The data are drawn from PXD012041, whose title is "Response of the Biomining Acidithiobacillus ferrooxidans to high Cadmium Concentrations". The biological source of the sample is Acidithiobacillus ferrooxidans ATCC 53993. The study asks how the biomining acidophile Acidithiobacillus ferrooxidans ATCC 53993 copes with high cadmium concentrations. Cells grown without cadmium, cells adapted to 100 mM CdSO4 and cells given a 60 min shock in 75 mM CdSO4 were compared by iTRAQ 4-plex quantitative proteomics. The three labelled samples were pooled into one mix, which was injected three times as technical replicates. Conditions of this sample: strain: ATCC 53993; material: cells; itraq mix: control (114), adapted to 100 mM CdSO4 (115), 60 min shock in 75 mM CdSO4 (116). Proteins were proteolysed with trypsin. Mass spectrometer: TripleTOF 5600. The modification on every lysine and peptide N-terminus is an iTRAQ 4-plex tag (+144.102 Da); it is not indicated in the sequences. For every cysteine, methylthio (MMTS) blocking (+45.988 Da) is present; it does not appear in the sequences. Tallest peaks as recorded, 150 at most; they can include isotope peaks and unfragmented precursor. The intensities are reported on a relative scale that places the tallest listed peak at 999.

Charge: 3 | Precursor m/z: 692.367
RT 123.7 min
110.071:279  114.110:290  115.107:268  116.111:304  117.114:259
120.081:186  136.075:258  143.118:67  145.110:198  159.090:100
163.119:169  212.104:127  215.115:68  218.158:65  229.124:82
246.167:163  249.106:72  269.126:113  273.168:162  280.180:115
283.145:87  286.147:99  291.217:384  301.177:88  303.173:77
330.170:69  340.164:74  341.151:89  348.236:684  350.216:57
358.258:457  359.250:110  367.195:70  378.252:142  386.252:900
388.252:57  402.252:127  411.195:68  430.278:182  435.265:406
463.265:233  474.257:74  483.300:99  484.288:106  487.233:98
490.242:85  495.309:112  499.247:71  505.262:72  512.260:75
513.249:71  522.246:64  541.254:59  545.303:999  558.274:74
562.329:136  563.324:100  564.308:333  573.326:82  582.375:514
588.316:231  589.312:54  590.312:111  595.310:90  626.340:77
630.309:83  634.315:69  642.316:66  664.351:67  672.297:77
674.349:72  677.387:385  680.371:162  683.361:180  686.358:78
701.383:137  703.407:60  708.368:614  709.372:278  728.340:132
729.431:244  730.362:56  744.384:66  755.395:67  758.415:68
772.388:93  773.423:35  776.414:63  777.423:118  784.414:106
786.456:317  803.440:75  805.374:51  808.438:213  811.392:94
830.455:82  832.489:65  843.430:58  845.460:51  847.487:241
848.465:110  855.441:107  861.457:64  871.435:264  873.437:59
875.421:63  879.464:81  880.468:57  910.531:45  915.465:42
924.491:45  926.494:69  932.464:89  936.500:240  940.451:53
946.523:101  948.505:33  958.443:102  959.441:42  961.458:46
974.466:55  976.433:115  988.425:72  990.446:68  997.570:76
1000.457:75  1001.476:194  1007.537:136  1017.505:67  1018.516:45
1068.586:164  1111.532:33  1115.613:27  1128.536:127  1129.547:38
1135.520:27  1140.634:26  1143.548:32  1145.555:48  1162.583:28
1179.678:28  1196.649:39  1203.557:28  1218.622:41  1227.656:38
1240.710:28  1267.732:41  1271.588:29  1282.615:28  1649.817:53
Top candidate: AGIPVFGPNAAGAMLEGSK
Estimated confidence: 99%
Not ruled out: none found
Modified residues: only the fixed ones | Elemental formula: C87[13C]6H151N23[15N]2O26S | Monoisotopic mass: 2074.1125 Da | Bonds covered: 16 of 18 | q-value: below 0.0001 | Taxon: Acidithiobacillus ferrooxidans | Observed mass: 2074.079 Da | Stretches of unproven order: A1-G2, P8-N9
Fragment matches:
114.110 reporter
115.107 reporter
116.111 reporter
117.114 reporter
120.081 imm. F
145.110 intact tag
269.126 GPN internal
273.168 b2
291.217 y1
340.164 GPNA internal
358.258 a3
378.252 y2
386.252 b3
435.265 y3
483.300 b4
564.308 y4
582.375 b5
677.387 y5
729.431 b6
786.456 b7
808.438 y6
861.457 y7-H2O
879.464 y7
880.468 y7 M+1
936.500 y8
997.570 b9
1007.537 y9
1068.586 b10
1196.649 b12